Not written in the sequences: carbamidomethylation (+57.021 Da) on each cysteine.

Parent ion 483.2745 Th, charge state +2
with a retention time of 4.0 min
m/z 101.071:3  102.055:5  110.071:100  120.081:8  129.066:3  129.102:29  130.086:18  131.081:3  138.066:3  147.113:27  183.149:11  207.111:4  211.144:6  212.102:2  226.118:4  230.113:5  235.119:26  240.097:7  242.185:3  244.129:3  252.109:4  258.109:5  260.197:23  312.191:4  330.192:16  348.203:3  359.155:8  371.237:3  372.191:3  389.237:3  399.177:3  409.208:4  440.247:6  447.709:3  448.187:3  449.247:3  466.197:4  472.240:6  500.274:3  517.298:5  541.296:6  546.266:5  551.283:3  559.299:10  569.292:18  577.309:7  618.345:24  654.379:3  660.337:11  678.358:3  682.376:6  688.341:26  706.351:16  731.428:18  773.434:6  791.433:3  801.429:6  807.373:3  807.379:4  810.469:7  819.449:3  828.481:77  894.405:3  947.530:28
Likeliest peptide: HPLTQELK
P(correct): 0.99
PTMs: none
Formula: C43H72N12O13
Precursor mass error: +0.3 ppm
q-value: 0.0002
Precursor neutral mass: 964.534 Da
Order not shown by the fragments: none
Explained peaks:
147.113: y1 +K
260.197: y2 +L
389.237: y3 +E
517.298: y4 +Q
618.345: y5 +T
731.428: y6 +L
828.481: y7 +P
235.119: b2 +HP
348.203: b3 +L
449.247: b4 +T
577.309: b5 +Q
706.351: b6 +E
129.102: y1-H2O
130.086: y1-NH3
242.185: y2-H2O
500.274: y4-NH3
810.469: y7-H2O
330.192: b3-H2O
559.299: b5-H2O
688.341: b6-H2O
801.429: b7-H2O
678.358: a6
183.149: internal-PL-CO
211.144: internal-PL
212.102: internal-TQ-H2O
230.113: internal-TQ
240.097: internal-QE-H2O
258.109: internal-QE
312.191: internal-PLT
359.155: internal-TQE
440.247: internal-PLTQ
472.240: internal-LTQE
569.292: internal-PLTQE
682.376: internal-PLTQEL
101.071: imm(Q)
102.055: imm(E)
110.071: imm(H)

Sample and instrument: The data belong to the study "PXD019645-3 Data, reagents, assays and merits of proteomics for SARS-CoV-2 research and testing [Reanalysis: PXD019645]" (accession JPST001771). Recorded for this sample: material: cells. Proteins were subjected to digestion with trypsin. Acquisition instrument: Orbitrap Fusion Lumos.